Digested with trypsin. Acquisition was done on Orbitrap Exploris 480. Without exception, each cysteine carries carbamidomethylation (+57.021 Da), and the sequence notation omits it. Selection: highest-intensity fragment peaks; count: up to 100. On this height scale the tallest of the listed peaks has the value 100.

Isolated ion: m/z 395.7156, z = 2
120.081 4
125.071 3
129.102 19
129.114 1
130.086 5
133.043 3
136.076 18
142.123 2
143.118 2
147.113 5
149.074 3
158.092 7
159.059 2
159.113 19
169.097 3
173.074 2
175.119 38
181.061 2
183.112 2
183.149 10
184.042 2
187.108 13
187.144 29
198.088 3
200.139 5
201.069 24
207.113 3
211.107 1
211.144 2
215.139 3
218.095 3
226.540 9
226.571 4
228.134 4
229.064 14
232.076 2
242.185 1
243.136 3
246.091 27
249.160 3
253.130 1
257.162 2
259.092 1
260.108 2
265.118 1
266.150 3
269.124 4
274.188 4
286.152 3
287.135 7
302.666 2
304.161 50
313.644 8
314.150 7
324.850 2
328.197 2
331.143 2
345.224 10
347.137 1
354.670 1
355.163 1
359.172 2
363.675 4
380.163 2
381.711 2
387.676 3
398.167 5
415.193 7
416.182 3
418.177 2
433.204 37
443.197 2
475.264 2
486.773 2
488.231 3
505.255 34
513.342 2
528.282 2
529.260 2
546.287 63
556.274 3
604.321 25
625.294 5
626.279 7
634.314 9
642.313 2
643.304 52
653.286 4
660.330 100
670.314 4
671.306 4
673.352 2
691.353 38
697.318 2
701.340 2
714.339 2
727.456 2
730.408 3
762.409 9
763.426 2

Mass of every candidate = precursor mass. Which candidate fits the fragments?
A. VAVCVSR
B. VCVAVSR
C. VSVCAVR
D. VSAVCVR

C - VSVCAVR.

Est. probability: 0.99
Assigned peaks: y1 at 175.119, y2 at 274.188, y3 at 345.224, y4 at 505.255, y4(2+) at 253.130, y5 at 604.321, y5(2+) at 302.666, y6 at 691.353, b2 at 187.108, y1-NH3 at 158.092, y2-NH3 at 257.162, y3-NH3 at 328.197, y4-NH3 at 488.231, y6-H2O at 673.352, b2-H2O at 169.097, a2 at 159.113, internal VCA at 331.143, internal SVC at 347.137, internal SVCA at 418.177, imm R at 129.114, imm C(cam) at 133.043